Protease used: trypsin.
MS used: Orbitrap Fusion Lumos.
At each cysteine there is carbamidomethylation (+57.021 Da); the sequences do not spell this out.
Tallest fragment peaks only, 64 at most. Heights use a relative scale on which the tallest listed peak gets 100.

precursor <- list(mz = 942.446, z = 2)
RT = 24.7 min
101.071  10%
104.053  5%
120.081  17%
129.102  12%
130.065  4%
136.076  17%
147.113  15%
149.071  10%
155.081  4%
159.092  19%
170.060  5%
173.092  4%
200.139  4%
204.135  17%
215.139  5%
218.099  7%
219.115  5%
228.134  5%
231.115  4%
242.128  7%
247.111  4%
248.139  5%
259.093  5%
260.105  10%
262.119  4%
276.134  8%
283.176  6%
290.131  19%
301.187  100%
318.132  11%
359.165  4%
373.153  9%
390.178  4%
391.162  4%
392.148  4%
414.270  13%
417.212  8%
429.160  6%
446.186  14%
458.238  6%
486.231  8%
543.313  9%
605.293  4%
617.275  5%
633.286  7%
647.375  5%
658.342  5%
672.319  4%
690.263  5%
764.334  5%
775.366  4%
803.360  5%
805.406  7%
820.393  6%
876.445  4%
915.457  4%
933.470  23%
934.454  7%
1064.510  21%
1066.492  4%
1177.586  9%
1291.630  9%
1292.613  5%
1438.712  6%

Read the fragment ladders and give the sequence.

The precursor has m/z 942.446 and charge 2+, which gives a neutral mass of 1882.877 Da.

For the y series, read from the C-terminus and start from water plus a proton (19.018):
y1 147.113: +128.095 = K
y2 204.135: +57.022 = G
y3 301.187: +97.052 = P
y4 414.270: +113.083 = L/I
y5 543.313: +129.043 = E
y6 658.342: +115.029 = D
y7 805.406: +147.064 = F
y8 876.445: +71.039 = A
y9 933.470: +57.025 = G
y10 1064.510: +131.040 = M
y11 1177.586: +113.076 = L/I
y12 1291.630: +114.044 = N
y13 1438.712: +147.082 = F
What is left from the last y ion to MH+: 445.17 = residues not identified by this step

b-ion series, N-terminus onward, starting at 1.007 (a proton):
b2 318.132: +317.125 = possibly M + W (order not shown)
b3 446.186: +128.054 = Q
b? 820.393: +374.207 = residues not identified by this step

From these steps alone: <317.125>QFNLMGAFDELPGK. L is written for L/I.

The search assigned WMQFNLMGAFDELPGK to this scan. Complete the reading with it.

WM accounts for the 317.125 gap (calc. 317.120).
Whole peptide: calculated 1882.875 Da, measured 1882.877.

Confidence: 0.99
Peak annotations:
- 101.07: immonium Q
- 104.05: immonium M
- 120.08: immonium F
- 129.10: y1-H2O
- 147.11: y1
- 155.08: internal PG
- 159.09: immonium W
- 200.14: internal NL-CO
- 204.14: y2
- 228.13: internal NL
- 248.14: internal QF-CO
- 260.11: internal MQ
- 262.12: internal FN
- 276.13: internal QF
- 283.18: y3-H2O
- 290.13: a2
- 301.19: y3
- 318.13: b2
- 390.18: internal QFN
- 391.16: internal GAFD
- 392.15: internal FDE
- 414.27: y4
- 429.16: b3-NH3
- 446.19: b3
- 458.24: y9-H2O 2+
- 543.31: y5
- 658.34: y6
- 690.26: b5-NH3
- 775.37: y14-NH3 2+
- 803.36: b6-NH3
- 805.41: y7
- 820.39: b6
- 876.45: y8
- 915.46: y9-H2O
- 933.47: y9
- 1064.51: y10
- 1177.59: y11
- 1291.63: y12
- 1438.71: y13